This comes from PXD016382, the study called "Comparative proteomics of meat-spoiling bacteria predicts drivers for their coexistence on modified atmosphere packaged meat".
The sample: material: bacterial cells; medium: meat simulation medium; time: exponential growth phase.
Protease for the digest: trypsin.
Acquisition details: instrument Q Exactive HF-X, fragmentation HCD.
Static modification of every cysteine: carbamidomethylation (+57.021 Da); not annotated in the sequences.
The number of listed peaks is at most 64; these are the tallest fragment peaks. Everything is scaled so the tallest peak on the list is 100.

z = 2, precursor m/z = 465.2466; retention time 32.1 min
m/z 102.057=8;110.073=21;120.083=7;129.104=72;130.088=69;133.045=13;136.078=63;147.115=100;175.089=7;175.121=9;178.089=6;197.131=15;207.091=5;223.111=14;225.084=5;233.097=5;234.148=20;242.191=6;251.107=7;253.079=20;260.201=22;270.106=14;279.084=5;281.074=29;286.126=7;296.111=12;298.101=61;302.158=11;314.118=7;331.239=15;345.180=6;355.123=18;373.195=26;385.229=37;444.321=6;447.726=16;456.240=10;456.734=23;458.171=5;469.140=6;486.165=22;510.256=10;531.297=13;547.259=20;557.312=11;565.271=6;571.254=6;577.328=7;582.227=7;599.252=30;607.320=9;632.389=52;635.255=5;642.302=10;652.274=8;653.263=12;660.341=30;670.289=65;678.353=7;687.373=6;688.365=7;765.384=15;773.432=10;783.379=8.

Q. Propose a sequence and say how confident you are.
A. CHGMIAIK
Match probability: 99%

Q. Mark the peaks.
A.
110.073,Imm-H
129.104,y1-H2O
130.088,y1-NH3
133.045,a1
147.115,y1
242.191,y2-H2O
260.201,y2
270.106,a2
298.101,b2
302.158,int. GMI
331.239,y3
355.123,b3
373.195,int. GMIA
385.229,y7^2
444.321,y4
456.240,parent-H2O^2
456.734,parent-NH3^2
458.171,a4
486.165,b4
571.254,a5
599.252,b5
632.389,y6
652.274,b6-H2O
670.289,b6
783.379,b7

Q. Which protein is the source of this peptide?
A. Cell division protein FtsA (ftsA, A0A1D2LTL3, Brochothrix thermosphacta), residues 89 to 96.

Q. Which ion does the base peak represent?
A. The peak at m/z 147.115 is assigned to y1, which represents the last residue (K), charge 1+.

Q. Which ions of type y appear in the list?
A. y1, y2, y3, y4, y6 and y7.